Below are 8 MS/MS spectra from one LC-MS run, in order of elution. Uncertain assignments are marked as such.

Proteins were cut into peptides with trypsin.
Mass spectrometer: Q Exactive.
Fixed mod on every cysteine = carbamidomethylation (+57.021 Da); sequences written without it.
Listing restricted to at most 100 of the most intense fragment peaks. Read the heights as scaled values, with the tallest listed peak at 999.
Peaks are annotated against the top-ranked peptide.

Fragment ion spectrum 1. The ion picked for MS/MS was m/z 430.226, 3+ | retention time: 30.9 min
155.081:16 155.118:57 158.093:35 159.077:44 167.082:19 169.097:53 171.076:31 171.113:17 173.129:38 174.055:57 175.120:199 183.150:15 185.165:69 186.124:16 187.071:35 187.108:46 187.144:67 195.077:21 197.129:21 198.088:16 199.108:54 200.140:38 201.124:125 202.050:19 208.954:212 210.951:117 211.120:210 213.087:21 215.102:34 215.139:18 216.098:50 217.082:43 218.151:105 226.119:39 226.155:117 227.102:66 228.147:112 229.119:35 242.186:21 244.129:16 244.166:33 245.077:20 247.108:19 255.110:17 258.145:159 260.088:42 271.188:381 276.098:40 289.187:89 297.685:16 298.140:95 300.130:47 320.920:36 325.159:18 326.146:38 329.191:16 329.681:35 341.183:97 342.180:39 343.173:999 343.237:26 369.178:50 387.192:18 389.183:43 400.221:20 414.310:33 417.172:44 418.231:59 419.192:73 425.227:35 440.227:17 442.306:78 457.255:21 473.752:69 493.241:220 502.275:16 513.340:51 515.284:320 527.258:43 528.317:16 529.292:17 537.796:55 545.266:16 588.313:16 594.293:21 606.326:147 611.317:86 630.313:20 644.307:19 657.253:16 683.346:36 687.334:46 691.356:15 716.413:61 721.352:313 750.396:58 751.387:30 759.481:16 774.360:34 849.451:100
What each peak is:
- y2-H2O, 200.140
- y2-NH3, 201.124
- b2-NH3, 211.120
- y2, 218.151
- b2, 228.147
- b3-H2O, 325.159
- b3-NH3, 326.146
- internal DPK, 341.183
- b6++, 342.180
- b3, 343.173
- internal IGW[Dioxidation], 389.183
- b8-H2O++, 418.231
- y3-NH3, 419.192
- y7++, 425.227
- b4, 440.227
- y8++, 473.752
- y4, 493.241
- b9-H2O++, 527.258
- y5, 606.326
- b6, 683.346
- y6, 721.352
- y7, 849.451
Best candidate: ARDPKDIGW[Dioxidation]AK - 0.90
Modified residues: dioxidation on W9; Theoretical neutral mass: 1287.6571 Da; Share of listed intensity explained: 42%

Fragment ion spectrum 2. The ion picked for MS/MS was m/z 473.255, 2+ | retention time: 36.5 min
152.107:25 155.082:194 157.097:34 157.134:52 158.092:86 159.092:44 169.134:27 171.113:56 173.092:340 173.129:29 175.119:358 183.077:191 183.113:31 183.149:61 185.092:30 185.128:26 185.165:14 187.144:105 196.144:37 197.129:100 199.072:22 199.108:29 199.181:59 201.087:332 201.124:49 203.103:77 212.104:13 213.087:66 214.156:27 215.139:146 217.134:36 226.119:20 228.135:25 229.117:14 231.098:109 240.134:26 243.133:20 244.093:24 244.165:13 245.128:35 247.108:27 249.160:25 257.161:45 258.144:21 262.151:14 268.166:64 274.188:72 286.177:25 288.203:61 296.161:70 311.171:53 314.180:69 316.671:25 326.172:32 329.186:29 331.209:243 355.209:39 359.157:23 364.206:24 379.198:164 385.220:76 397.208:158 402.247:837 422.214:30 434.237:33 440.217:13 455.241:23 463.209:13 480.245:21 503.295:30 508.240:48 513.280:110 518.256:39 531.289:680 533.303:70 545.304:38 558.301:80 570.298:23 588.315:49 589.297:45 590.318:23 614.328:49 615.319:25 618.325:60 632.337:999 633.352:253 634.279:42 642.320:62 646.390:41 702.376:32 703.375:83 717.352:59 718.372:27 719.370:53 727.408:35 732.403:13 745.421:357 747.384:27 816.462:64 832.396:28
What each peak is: -
Best candidate: unknown

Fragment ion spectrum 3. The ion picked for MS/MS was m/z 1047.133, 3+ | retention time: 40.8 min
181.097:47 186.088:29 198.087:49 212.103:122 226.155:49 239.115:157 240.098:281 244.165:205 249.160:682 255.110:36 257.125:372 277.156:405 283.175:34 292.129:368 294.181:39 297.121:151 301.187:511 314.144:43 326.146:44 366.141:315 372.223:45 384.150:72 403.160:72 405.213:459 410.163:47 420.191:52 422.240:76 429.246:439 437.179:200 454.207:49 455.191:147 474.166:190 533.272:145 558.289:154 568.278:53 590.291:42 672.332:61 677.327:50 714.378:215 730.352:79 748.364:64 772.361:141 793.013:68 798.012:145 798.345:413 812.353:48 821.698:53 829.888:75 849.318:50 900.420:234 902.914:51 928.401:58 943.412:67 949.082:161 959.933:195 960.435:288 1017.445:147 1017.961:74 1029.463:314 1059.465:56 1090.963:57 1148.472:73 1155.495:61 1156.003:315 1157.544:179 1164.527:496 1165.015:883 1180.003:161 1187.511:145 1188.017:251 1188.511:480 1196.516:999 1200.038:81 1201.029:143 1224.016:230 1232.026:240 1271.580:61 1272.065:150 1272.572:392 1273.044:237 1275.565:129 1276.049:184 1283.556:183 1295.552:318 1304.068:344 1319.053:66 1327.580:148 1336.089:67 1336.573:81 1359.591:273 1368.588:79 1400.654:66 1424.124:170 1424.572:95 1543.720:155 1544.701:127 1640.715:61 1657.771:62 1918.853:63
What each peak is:
- y2-H2O, 226.155
- y2, 244.165
- a2, 249.160
- b2, 277.156
- y3-H2O, 283.175
- y3, 301.187
- internal QQG, 314.144
- y4, 372.223
- b3, 405.213
- internal YQQ, 420.191
- b4, 533.272
- b5, 590.291
- b6, 677.327
- y10, 1029.463
- y23++, 1232.026
- y24++, 1275.565
- y25-NH3++, 1295.552
- y25++, 1304.068
- y26-NH3++, 1359.591
Best candidate: IYQQGSGVDPSMFSQNNEQNGEND[Methyl]NAGPK - 0.20; or IYQQGSGVDPSMFSQNNEQNGE[Methyl]NDNAGPK - 0.15; or other - 0.65

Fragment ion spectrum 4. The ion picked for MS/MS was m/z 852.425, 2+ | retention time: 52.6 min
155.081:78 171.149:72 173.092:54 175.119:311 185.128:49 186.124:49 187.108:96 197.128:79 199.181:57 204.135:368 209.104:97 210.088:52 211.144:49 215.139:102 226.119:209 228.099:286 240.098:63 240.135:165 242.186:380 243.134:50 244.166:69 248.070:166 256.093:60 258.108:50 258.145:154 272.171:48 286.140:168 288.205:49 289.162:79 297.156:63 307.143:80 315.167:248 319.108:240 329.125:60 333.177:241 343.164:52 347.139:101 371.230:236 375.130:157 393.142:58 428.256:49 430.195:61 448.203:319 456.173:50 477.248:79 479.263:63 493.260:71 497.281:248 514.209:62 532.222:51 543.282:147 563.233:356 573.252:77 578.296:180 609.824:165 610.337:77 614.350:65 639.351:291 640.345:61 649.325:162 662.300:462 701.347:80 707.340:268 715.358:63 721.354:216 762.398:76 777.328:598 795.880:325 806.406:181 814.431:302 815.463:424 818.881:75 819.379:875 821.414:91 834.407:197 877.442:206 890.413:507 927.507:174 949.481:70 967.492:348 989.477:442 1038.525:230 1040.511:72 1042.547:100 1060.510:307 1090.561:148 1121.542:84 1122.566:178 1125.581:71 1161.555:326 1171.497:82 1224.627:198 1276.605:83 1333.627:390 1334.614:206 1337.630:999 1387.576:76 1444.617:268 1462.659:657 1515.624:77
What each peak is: -
Best candidate: not identified

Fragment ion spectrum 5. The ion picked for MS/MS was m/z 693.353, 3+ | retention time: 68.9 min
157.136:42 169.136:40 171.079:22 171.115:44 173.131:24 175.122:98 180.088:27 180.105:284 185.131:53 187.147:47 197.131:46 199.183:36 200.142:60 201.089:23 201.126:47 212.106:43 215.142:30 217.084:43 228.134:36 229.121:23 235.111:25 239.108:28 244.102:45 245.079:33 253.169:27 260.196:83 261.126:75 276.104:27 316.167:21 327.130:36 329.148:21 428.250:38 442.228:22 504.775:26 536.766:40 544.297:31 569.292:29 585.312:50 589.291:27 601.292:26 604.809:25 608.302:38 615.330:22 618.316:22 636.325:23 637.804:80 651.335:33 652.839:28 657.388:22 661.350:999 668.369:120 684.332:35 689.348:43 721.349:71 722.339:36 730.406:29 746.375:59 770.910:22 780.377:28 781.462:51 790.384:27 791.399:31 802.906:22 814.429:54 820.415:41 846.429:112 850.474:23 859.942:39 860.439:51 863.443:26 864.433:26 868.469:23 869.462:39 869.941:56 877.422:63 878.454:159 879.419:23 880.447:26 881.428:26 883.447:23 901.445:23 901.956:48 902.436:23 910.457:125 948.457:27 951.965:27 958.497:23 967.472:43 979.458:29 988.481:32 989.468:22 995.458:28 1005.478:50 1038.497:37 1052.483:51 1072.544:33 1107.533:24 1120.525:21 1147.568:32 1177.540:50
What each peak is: -
Best candidate: unknown

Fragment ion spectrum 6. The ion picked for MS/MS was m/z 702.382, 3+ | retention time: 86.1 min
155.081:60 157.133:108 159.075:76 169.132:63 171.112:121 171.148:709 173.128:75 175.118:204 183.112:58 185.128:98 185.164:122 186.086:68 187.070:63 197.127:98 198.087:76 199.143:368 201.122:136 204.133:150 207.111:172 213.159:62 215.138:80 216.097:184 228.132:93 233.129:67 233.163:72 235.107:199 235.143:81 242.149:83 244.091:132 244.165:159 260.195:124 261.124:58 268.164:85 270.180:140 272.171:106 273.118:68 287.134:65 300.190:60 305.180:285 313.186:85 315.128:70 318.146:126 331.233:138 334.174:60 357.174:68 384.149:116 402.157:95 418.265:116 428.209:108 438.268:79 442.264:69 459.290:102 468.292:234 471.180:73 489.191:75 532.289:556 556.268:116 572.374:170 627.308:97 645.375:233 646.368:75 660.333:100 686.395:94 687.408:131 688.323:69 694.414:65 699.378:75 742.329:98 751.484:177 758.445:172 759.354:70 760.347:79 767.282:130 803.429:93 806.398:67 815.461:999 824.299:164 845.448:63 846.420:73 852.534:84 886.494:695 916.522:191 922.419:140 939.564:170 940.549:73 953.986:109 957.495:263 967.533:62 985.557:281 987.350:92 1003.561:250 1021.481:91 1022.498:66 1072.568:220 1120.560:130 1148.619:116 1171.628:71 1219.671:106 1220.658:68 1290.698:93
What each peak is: -
Best candidate: no confident match

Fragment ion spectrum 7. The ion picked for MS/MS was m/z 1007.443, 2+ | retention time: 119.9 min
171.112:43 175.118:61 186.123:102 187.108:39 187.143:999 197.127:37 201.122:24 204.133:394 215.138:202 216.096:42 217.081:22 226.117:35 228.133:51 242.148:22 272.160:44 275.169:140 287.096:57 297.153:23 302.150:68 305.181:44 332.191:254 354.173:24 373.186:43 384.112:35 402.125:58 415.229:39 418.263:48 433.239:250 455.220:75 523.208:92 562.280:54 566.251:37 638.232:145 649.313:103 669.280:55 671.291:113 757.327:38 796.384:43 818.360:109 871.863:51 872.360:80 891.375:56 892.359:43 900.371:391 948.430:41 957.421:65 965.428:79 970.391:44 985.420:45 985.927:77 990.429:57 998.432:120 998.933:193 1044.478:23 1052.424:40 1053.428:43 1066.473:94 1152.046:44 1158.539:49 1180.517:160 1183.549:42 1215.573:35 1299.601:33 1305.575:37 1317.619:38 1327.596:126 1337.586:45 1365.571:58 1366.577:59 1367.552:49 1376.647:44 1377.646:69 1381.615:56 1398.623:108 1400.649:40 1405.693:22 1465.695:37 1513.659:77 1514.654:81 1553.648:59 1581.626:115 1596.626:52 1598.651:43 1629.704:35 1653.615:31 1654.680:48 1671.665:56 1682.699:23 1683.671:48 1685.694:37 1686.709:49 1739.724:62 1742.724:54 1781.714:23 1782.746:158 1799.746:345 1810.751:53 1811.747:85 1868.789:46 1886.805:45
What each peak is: -
Best candidate: unidentified

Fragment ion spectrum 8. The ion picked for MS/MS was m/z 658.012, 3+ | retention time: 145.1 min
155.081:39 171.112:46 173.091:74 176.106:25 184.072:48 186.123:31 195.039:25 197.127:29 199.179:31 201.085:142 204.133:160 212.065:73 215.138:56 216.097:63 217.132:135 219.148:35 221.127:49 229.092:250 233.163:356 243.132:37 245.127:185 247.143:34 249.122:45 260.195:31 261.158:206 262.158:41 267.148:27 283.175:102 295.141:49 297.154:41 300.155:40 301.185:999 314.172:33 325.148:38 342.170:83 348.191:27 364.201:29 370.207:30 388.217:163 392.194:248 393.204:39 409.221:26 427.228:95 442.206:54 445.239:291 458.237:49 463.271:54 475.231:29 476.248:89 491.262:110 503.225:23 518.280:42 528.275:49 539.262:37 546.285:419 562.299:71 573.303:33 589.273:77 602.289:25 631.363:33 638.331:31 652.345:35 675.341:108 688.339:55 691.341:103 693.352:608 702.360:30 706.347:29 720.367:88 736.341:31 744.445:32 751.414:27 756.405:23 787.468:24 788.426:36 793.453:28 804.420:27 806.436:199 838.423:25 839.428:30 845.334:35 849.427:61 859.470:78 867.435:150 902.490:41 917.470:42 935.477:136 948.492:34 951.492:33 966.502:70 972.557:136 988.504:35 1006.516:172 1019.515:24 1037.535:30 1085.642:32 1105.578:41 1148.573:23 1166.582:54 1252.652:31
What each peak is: -
Best candidate: unknown